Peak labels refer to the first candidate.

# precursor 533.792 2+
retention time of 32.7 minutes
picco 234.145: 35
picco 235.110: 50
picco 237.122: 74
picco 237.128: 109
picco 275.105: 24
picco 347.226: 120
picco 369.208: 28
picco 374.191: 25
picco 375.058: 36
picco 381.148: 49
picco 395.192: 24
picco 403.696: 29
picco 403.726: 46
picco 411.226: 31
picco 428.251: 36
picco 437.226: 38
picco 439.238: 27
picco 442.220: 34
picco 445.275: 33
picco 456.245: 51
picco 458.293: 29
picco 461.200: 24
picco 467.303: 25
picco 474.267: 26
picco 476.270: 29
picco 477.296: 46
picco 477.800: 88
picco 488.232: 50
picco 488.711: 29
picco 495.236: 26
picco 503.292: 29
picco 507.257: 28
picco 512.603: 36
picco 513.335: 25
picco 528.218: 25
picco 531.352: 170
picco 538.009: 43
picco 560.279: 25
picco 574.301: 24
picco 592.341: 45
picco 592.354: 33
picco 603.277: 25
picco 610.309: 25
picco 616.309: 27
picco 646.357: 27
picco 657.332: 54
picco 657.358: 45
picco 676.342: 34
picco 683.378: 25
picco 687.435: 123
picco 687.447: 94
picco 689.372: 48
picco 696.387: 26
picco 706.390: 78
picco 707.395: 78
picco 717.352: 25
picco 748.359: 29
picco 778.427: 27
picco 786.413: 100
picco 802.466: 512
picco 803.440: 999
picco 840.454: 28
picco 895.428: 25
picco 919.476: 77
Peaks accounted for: y8 (802.466); y5 (531.352); y7 (687.435); y3 (347.226); a2 (237.122); y2 (234.145); y9-H2O²⁺ (474.267); y5-H2O (513.335)
Top candidate: TYN[Deamidated]GVALLSK
Estimated probability: 99%
Runners-up: -
Modified residues: deamidation on N3 | Molecular formula: C48H79N11O16 | Intensity explained: 25% | Cleavages seen: 5 of 9 | Protein match: Exodeoxyribonuclease III (CCNA_02090, A0A0H3C856) | Location: 61-70 | Taxon: Caulobacter vibrioides | Neutral mass: 1065.569 Da | Order taken from the database: T1-Y2, G4-V5, A6-L7, S9-K10

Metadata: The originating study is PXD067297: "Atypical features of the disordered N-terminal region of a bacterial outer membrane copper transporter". The sample originates from Caulobacter vibrioides NA1000. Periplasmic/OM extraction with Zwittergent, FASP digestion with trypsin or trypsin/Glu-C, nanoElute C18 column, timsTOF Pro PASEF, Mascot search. Recorded for this sample: strain: NA1000; medium: PYE. The sample was digested using trypsin. Measurements were performed with timsTOF Pro as the instrument.